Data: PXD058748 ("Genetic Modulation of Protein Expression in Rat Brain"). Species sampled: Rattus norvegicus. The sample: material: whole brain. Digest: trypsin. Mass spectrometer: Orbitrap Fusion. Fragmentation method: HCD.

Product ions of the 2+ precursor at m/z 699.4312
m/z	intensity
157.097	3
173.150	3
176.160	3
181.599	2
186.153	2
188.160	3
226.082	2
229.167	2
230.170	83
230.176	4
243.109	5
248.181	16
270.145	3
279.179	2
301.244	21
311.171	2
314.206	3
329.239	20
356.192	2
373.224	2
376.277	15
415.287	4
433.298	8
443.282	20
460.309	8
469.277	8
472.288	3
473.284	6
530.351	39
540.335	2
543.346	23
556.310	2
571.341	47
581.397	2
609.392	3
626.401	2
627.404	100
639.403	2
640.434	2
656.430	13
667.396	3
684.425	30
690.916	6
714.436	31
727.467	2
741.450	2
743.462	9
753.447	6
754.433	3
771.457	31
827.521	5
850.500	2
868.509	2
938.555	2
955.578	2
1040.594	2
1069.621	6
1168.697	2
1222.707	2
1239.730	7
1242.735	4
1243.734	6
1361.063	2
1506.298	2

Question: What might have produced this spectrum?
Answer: (+229.16)-VNQLSPPGK(+229.16)
Conf.: 0.99
Also possible: -

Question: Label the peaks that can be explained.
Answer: {"intact tag": 230.170, "int. NQ": 243.109, "a1+": 301.244, "y4++": 314.206, "b1+": 329.239, "int. NQL": 356.192, "y1+": 376.277, "a2+": 415.287, "y2+": 433.298, "b2+": 443.282, "y3+": 530.351, "a3+": 543.346, "b3+": 571.341, "y4-H2O+": 609.392, "y4+": 627.404, "a4+": 656.430, "b4-NH3+": 667.396, "b4+": 684.425, "precursor-NH3++": 690.916, "y5+": 714.436, "a5+": 743.462, "b5-H2O+": 753.447, "b5-NH3+": 754.433, "b5+": 771.457, "y6+": 827.521, "b6-H2O+": 850.500, "b6+": 868.509, "y7-NH3+": 938.555, "y7+": 955.578, "y8+": 1069.621}

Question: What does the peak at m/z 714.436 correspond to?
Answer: m/z 714.436: y5+, the last 5 residues (SPPGK), charge 1+.

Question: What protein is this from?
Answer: BMP/retinoic acid-inducible neural-specific protein 2 (Brinp2, Q8K1M8), residues 727 to 735.